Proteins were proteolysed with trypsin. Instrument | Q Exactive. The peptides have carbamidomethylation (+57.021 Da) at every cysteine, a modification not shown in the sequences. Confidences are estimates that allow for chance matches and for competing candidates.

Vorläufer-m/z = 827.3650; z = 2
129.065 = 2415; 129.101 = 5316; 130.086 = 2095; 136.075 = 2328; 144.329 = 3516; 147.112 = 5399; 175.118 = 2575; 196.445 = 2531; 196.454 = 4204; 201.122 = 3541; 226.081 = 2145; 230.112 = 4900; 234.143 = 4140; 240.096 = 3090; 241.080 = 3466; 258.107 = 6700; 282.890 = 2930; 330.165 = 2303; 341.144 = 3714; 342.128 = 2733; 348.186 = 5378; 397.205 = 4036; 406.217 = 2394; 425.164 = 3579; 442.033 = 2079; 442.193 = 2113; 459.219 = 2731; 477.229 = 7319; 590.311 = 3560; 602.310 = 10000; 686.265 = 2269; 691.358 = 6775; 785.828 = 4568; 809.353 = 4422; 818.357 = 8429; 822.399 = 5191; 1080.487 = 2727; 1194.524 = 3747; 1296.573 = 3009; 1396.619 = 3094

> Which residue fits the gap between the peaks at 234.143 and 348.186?
The distance between the peaks is 114.043, which fits the residue mass of asparagine (N), 114.043.

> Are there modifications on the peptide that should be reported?
Nope.

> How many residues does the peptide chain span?
14 residues.

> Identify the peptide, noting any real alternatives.
QETTNEEMTIENSK
Assignment confidence: very high, 99%

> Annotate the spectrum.
818.357 [parent-H2O²⁺] | 477.229 [y4] | 691.358 [y6] | 258.107 [b2] | 147.112 [y1] | 348.186 [y3] | 129.101 [y1-H2O] | 822.399 [y7] | 230.112 [a2] | 234.143 [y2] | 1194.524 [y10] | 341.144 [b3-H2O] | 590.311 [y5] | 241.080 [b2-NH3] | 1396.619 [y12] | 240.096 [b2-H2O] | 342.128 [b3-NH3] | 459.219 [y4-H2O] | 1080.487 [y9] | 686.265 [b6-NH3] | 442.193 [b4-H2O] | 130.086 [y1-NH3]

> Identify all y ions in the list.
y1, y2, y3, y4, y5, y6, y7, y9, y10 and y12.

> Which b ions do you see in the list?
b2.